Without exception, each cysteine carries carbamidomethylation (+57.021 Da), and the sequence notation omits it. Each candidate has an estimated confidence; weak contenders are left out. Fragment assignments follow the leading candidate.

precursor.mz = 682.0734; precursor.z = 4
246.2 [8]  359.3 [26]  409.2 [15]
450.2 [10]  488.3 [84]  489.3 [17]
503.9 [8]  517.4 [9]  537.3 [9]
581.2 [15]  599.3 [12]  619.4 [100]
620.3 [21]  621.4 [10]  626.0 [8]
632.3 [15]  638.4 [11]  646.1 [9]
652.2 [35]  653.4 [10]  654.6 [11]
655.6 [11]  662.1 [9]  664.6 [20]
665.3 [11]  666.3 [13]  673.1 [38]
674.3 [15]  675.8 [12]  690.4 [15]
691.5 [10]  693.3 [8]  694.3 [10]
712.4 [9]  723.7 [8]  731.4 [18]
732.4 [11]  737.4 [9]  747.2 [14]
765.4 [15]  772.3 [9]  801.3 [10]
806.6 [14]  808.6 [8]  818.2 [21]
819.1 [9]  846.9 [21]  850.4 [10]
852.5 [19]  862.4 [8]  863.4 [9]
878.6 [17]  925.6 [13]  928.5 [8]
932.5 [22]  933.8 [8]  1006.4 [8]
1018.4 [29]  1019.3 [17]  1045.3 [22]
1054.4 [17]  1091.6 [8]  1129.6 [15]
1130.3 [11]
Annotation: y2 246.2, y3 359.3, y4 488.3, y5 619.4, y6 690.4, y8 862.4, y11 1091.6, b16^2 818.2, b19^2 932.5, b21^2 1018.4, b22^2 1054.4, y4 M+1 489.3, y5 M+1 620.3
Candidate: VAEQEGAHFAASTHVVDGGN[Deamidated]GAMELAR (0.80)
Neutral mass: 2724.264 Da

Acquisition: Sample from Cutibacterium granulosum DSM 20700. Enzyme used for proteolysis: trypsin. Fragmentation was carried out by CID, with Orbitrap Fusion Lumos as the instrument. Expect fragment mass errors of up to 0.5 m/z.